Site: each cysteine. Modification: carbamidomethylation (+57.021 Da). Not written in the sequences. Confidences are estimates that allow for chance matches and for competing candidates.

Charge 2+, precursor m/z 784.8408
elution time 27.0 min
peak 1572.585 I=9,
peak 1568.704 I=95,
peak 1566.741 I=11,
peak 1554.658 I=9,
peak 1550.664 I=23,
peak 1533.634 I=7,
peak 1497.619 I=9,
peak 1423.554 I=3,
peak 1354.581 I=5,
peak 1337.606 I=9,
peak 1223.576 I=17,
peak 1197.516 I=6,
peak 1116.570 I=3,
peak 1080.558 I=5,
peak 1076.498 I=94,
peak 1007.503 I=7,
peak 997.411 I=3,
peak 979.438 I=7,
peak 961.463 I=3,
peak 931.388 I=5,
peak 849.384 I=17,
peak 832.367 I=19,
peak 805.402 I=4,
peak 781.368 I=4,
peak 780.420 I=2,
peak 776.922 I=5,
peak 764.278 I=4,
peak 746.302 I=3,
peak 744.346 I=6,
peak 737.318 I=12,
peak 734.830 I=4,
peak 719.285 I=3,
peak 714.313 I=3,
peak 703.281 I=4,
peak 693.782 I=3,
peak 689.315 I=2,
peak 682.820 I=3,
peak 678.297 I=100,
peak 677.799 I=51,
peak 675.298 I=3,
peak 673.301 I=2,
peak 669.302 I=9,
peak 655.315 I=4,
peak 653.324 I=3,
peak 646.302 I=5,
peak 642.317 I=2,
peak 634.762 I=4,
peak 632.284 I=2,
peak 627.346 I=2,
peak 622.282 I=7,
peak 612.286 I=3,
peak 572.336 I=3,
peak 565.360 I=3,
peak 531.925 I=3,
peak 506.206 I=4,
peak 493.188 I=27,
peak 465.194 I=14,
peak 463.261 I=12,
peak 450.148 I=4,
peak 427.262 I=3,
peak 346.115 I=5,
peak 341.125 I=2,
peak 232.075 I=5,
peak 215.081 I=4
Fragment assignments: y9 (1076.498); b4 (493.188); b7 (832.367); y10 (1223.576); a4 (465.194); y6 (737.318); y11^2 (669.302); y12 (1497.619); y11 (1337.606); y5 (622.282); y8 (979.438); b2 (232.075); b3 (346.115); b6 (719.285); y10^2 (612.286)
Matches:
1. ACNFPEIDCSDIK [0.99]
PTMs: only the fixed ones
Formula: C65H101N17O24S2
Calculated monoisotopic mass: 1567.6647 Da
Error: +1.5 ppm
Observed mass: 1567.667 Da
Termini: one end was not made by the enzyme

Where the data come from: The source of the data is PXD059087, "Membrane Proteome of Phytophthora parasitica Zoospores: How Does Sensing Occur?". The biological source of the sample is Phytophthora nicotianae. Sample conditions: material: zoospore flagella membrane fraction; time: zoospore stage; medium: V8 liquid medium, then 2% water agar for 7 days, zoospores released in water; extract: membrane-enriched (Mem-PER), SDS-PAGE gel band in-gel tryptic digest. Digestion protease: trypsin. Acquisition was done on timsTOF Pro.